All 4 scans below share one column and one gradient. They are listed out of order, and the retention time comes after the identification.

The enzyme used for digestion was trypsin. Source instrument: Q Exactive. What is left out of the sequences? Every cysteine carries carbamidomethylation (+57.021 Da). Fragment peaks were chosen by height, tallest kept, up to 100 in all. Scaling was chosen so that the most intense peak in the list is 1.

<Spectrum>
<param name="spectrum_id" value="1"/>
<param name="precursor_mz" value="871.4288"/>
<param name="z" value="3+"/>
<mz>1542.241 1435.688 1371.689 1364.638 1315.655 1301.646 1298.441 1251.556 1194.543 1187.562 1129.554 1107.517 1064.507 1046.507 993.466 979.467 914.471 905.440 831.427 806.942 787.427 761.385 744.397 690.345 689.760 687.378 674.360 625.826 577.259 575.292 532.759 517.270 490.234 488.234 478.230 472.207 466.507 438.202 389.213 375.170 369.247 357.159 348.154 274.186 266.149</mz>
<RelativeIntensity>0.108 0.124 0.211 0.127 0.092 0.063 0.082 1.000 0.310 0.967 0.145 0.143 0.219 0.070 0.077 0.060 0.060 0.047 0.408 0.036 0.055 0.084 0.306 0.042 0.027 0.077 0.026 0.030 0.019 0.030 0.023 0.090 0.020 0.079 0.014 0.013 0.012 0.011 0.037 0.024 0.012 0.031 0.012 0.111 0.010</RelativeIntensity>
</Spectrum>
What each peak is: y2 +VR at 274.186, y3 +D at 389.213, y4 +Q at 517.270, y6 +GI at 687.378, y7 +G at 744.397, y8 +S at 831.427, y10 +EM(+15.99) at 1107.517, y11 +S at 1194.543, y12 +G at 1251.556, y13 +L at 1364.638, y14 +A at 1435.688, b3 +LTC at 375.170, b5 +IS at 575.292, b9 at 993.466, b10 +A at 1064.507, y9-CH4SO at 914.471, y12-CH4SO at 1187.562, y14-CH4SO at 1371.689, b3-H2O at 357.159, b10-H2O at 1046.507, int. SPY at 348.154, int. AIAL at 369.247
Suggested sequence: LTCISPYSAAIALGSEM(+15.99)SGGIQDVR (confident)
Recorded at 54.1 min

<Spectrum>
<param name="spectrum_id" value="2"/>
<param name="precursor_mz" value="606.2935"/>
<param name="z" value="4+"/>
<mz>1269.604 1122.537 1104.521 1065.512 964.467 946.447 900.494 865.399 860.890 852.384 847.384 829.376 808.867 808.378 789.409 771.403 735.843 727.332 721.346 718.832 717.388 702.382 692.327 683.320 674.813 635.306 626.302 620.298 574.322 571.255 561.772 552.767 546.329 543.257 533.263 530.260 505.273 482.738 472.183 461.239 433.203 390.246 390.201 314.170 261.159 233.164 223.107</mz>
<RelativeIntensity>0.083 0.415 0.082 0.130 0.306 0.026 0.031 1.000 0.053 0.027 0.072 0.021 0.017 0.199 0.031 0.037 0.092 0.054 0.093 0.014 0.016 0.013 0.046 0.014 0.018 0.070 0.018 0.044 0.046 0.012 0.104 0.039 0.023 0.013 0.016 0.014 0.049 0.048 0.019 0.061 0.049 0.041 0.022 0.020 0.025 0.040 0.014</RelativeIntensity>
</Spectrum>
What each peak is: y3 +SKR at 390.246, y4 +D at 505.273, y5 +D at 620.298, y6 +T at 721.346, y7 +S at 808.378, y8 +G at 865.399, y8^2+ at 433.203, y9 +V at 964.467, y9^2+ at 482.738, y10 +T at 1065.512, y10^2+ at 533.263, y11 +G at 1122.537, y11^2+ at 561.772, y12 +F at 1269.604, y12^2+ at 635.306, y13^2+ +N at 692.327, y14^2+ +S at 735.843, y16^2+ +SY at 860.890, b2 +FL at 261.159, b3 +E at 390.201, b4 +A at 461.239, b5 +L at 574.322, b6 +Q at 702.382, b7 +S at 789.409, y8-H2O at 847.384, y11-H2O at 1104.521, y11-H2O^2+ at 552.767, y12-H2O^2+ at 626.302, y13-H2O^2+ at 683.320, y14-NH3^2+ at 727.332, y15-NH3^2+ at 808.867, y16-NH3^2+ at 852.384, b7-H2O at 771.403, a2 at 233.164, a5 at 546.329, int. LEA at 314.170
Suggested sequence: FLEALQSYSNFGTVGSTDDSKR (confident)
Recorded at 49.1 min

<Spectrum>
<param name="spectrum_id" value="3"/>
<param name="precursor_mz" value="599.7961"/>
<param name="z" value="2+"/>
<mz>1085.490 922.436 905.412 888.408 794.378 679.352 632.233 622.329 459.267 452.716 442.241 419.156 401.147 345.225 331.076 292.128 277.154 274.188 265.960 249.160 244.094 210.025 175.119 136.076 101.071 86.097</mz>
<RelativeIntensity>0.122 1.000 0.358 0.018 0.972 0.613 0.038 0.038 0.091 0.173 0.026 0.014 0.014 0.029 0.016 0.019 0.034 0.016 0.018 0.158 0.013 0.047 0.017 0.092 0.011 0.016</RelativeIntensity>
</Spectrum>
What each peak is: y1 +R at 175.119, y2 +V at 274.188, y3 +A at 345.225, y4 +N at 459.267, y5 +Y at 622.329, y6 +G at 679.352, y7 +D at 794.378, y8 +Q at 922.436, y9 +Y at 1085.490, b2 +LY at 277.154, y4-NH3 at 442.241, y8-NH3 at 905.412, y8-H2O^2+ at 452.716, a2 at 249.160, int. QD at 244.094, int. YQ at 292.128, immonium L/I at 86.097, immonium Q at 101.071, immonium Y at 136.076
Suggested sequence: LYQDGYNAVR (confident)
Recorded at 26.9 min

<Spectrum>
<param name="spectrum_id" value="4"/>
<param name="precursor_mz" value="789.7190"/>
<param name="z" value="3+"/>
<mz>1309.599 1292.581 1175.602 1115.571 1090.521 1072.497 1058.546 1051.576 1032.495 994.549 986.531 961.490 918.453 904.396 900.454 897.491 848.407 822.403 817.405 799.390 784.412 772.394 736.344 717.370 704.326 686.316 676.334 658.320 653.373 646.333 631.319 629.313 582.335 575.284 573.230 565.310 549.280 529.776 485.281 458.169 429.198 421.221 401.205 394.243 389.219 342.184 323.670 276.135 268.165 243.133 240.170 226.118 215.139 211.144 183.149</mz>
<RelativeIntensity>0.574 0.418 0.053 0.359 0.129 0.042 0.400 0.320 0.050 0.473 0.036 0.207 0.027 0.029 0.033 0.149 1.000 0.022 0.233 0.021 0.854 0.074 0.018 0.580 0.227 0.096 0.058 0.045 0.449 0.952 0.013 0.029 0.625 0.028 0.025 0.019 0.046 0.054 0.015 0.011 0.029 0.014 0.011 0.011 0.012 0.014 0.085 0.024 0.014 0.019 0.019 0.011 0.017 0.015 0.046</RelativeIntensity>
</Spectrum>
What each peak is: y3 +VM(+15.99)R at 421.221, y4 +Q at 549.280, y5 +P at 646.333, y5^2+ at 323.670, y6 +A at 717.370, y7 +M at 848.407, y8 +I at 961.490, y9 +P at 1058.546, y9^2+ at 529.776, y10 +G at 1115.571, b2 +LE at 243.133, b4 +GE at 429.198, b6 +FQ at 704.326, b7 +I at 817.405, b8 +T at 918.453, b9 +N at 1032.495, b12 +GYG at 1309.599, y4-CH4SO at 485.281, y5-CH4SO at 582.335, y5-NH3 at 629.313, y6-CH4SO at 653.373, y7-CH4SO at 784.412, y8-CH4SO at 897.491, y9-CH4SO at 994.549, y10-CH4SO at 1051.576, b6-H2O at 686.316, b7-H2O at 799.390, b10-NH3 at 1072.497, b12-NH3 at 1292.581, a2 at 215.139, a4 at 401.205, int. PI-CO at 183.149, int. PI at 211.144, int. PQ at 226.118, int. GPI at 268.165, int. FQ at 276.135, int. PIM at 342.184, int. FQI at 389.219
Suggested sequence: LEGEFQITNGYGPIMAPQVM(+15.99)R (confident)
Recorded at 51.6 min